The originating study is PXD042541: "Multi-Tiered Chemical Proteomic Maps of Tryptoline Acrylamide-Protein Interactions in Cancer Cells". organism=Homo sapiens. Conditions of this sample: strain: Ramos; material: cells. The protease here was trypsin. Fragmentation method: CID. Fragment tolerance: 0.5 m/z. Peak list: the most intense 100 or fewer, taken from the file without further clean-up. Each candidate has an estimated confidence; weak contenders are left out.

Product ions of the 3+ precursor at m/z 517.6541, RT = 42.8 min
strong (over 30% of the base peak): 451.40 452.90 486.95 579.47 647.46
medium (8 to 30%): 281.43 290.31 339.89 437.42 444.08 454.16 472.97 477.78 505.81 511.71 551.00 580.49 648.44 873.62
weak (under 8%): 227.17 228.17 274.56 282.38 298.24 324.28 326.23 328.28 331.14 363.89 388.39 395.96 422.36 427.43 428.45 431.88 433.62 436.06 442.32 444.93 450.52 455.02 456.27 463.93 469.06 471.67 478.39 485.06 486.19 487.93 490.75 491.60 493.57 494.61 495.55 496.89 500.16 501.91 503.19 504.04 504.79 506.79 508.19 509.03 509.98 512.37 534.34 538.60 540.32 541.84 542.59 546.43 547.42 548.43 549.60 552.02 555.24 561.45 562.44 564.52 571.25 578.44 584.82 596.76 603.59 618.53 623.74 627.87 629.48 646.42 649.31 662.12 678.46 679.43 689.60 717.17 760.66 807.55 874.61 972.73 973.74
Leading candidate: (+304.21)-AGLTPEVQK(+304.21)
ID confidence: 99%
Mods: a TMTpro tag on the N-terminus and a TMTpro tag on K9
Formula: C57[13C]14H121N13[15N]4O20
Monoisotopic mass: 1549.9325 Da
Mass error: +5.1 ppm
Share of listed intensity explained: 74%
Backbone bonds with an ion: 5 of 8
Source protein: Bifunctional 3'-5' exonuclease/ATP-dependent helicase WRN (WRN, Q14191)
Position in protein: 1306-1314
Observed mass: 1549.940 Da
Interpreted peaks:
290.31: y2(2+)
339.89: y3(2+)
363.89: b5-18(2+)
428.45: b6-18(2+)
437.42: b6(2+)
444.08: y5-18(2+)
451.40: y1
452.90: y5(2+)
477.78: b7-18(2+)
486.95: b7(2+)
511.71: precursor-18(3+)
541.84: b8-18(2+)
546.43: b3
547.42: b3 13C
551.00: b8(2+) or y7-18(2+)
562.44: y2-17
579.47: y2
580.49: y2 13C
647.46: b4
648.44: b4 13C
678.46: y3
679.43: y3 13C
873.62: b6
874.61: b6 13C
972.73: b7
973.74: b7 13C